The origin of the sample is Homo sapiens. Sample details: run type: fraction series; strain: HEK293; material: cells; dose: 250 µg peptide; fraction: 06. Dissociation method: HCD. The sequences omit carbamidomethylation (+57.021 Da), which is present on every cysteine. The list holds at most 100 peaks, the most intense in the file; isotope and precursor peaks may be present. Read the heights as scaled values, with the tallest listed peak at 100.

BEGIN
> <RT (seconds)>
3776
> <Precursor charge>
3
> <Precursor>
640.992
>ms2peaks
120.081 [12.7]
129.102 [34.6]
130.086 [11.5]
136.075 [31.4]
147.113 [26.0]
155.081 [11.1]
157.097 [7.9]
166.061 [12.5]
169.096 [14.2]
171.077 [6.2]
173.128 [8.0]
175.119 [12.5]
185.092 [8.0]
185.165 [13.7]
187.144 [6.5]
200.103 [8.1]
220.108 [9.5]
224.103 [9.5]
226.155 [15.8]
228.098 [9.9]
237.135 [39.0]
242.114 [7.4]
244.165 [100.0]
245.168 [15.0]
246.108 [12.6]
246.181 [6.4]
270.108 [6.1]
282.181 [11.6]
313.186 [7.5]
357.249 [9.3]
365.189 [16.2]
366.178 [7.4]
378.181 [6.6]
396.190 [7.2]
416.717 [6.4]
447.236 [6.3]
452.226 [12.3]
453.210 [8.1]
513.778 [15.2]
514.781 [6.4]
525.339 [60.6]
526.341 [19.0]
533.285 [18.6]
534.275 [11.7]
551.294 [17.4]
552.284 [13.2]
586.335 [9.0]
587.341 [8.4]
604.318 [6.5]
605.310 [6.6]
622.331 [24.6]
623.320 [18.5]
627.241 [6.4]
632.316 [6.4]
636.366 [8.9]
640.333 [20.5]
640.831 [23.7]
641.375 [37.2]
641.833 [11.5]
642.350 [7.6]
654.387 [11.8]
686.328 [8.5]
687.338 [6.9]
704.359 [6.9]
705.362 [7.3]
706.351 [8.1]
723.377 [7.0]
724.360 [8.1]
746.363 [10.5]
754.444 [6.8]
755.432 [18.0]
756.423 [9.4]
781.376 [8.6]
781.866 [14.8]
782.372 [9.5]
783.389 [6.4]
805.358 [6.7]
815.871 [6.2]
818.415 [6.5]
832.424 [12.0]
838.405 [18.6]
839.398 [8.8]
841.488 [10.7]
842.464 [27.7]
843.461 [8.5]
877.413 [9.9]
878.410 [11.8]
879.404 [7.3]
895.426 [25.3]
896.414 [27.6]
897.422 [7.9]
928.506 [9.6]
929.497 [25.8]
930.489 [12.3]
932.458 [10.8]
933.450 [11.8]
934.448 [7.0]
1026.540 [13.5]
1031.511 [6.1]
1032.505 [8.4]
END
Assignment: VHQSVATDGPSSTQ[+0.9840]PALPK (firm)
Molecular formula: C82H133N23O30
Theoretical neutral mass: 1919.9589 Da
Order taken from the database: V1-H2, P15-A16
Marked peaks: 244.165 [y2]; 525.339 [y5]; 237.135 [b2]; 129.102 [y1-H2O]; 842.464 [y8]; 147.113 [y1]; 929.497 [y9]; 895.426 [b9]; 622.331 [b6]; 526.341 [y5 M+1]; 533.285 [b5-H2O]; 838.405 [b8]; 755.432 [y7]; 551.294 [b5]; 365.189 [b3]; 226.155 [y2-H2O]; 513.778 [y10^2]; 245.168 [y2 M+1]; 169.096 [int. PA]; 1026.540 [y10]; 452.226 [b4]; 654.387 [y6]; 282.181 [int. PAL]; 130.086 [y1-NH3]; 155.081 [int. GP]; 877.413 [b9-H2O]; 224.103 [int. GPS-H2O]; 357.249 [y3]; 839.398 [b17^2]; 843.461 [y8 M+1]; 706.351 [b7-NH3]; 185.092 [int. PS]; 157.097 [int. PS-CO]; 242.114 [int. GPS]; 705.362 [b7-H2O]; 723.377 [b7]; 605.310 [b6-NH3]; 604.318 [b6-H2O]; 270.108 [int. DGP]